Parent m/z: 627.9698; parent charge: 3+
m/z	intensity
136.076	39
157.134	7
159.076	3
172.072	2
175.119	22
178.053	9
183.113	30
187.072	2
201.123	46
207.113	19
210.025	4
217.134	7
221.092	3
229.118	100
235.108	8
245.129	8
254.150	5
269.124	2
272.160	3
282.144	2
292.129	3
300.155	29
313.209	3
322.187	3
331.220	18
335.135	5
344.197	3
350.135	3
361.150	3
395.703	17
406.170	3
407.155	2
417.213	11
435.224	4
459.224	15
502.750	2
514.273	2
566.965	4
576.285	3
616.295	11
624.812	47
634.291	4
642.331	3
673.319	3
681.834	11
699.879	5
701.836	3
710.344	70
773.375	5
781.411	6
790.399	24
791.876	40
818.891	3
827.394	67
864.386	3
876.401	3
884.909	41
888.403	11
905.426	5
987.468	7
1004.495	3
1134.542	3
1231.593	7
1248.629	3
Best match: LDAYGNPFVDMQAERR, probability 99%
Chemical formula: C81H124N24O26S; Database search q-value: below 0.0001; Protein's organism: Leishmania tarentolae; Observed mass: 1880.888 Da
Annotation:
136.076	39	imm. Y
157.134	7	?
159.076	3	internal-DA-28
172.072	2	internal-GN
175.119	22	y1
178.053	9	?
183.113	30	?
187.072	2	internal-DA
201.123	46	a2
207.113	19	internal-AY-28
210.025	4	?
217.134	7	internal-PF-28
221.092	3	internal-YG
229.118	100	b2
235.108	8	internal-AY
245.129	8	internal-PF
254.150	5	?
269.124	2	internal-GNP
272.160	3	a3
282.144	2	b3-18
292.129	3	internal-AYG
300.155	29	b3
313.209	3	y2-18
322.187	3	?
331.220	18	y2
335.135	5	internal-YGN
344.197	3	internal-PFV
350.135	3	internal-DAY
361.150	3	?
395.703	17	y6(2+)
406.170	3	internal-AYGN
407.155	2	internal-DAYG
417.213	11	?
435.224	4	?
459.224	15	internal-PFVD
502.750	2	y8(2+)
514.273	2	y4-17
566.965	4	?
576.285	3	y9(2+)
616.295	11	y10-17(2+)
624.812	47	y10(2+)
634.291	4	?
642.331	3	y5-17
673.319	3	y11-17(2+)
681.834	11	y11(2+)
699.879	5	?
701.836	3	y12-17(2+)
710.344	70	y12(2+)
773.375	5	y6-17
781.411	6	?
790.399	24	y6
791.876	40	y13(2+)
818.891	3	?
827.394	67	y14(2+)
864.386	3	?
876.401	3	y15-17(2+)
884.909	41	y15(2+)
888.403	11	y7-17
905.426	5	y7
987.468	7	y8-17
1004.495	3	y8
1134.542	3	y9-17
1231.593	7	y10-17
1248.629	3	?

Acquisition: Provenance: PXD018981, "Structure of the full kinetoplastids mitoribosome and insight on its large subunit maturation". The study covers Leishmania tarentolae and Trypanosoma cruzi cruzi. Proteins were subjected to digestion with trypsin. Measured on Q Exactive (HCD).